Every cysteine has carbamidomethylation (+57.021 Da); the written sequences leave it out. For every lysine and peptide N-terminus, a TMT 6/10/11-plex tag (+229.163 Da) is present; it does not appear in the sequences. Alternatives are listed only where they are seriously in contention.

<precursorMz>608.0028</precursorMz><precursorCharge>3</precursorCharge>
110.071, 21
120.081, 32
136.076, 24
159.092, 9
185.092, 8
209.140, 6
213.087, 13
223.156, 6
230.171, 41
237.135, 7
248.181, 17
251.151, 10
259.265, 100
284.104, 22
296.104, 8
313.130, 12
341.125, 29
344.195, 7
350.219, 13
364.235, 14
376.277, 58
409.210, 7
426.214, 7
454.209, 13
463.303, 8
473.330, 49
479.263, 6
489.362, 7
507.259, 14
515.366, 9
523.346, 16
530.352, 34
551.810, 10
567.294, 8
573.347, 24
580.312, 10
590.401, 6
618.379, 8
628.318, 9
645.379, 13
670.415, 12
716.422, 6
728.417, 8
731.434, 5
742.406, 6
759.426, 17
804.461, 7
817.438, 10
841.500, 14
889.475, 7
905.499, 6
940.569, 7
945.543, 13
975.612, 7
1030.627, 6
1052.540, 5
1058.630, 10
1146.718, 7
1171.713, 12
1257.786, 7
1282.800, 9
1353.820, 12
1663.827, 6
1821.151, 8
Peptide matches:
#1 TIEWYTEFFK | 90%
Mass error: +6.1 ppm | Intensity explained: 26% | Measured neutral mass: 1820.987 Da | Order taken from the database: T1-E3, Y5-E7
Peaks accounted for:
120.081: imm F
136.076: imm Y
159.092: imm W
230.171: tag ion
376.277: y1
523.346: y2
573.347: b3
670.415: y3
731.434: a4
759.426: b4

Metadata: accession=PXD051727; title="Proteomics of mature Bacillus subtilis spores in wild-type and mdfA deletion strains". The sample is from Bacillus subtilis PY79. The study asks how metabolic differentiation during sporulation, which depends on the mdfA (yjbA) gene, affects the proteome of mature Bacillus subtilis spores. Wild-type and mdfA deletion spores were labelled with two TMT10plex tags (129C and 130N), combined, and split into eight high-pH reversed-phase fractions. Sample conditions: strain: PY79; material: mature spores; extract: high pH reversed-phase peptide fraction; fraction: 6. Enzyme used for proteolysis: trypsin. The instrument was Orbitrap Fusion.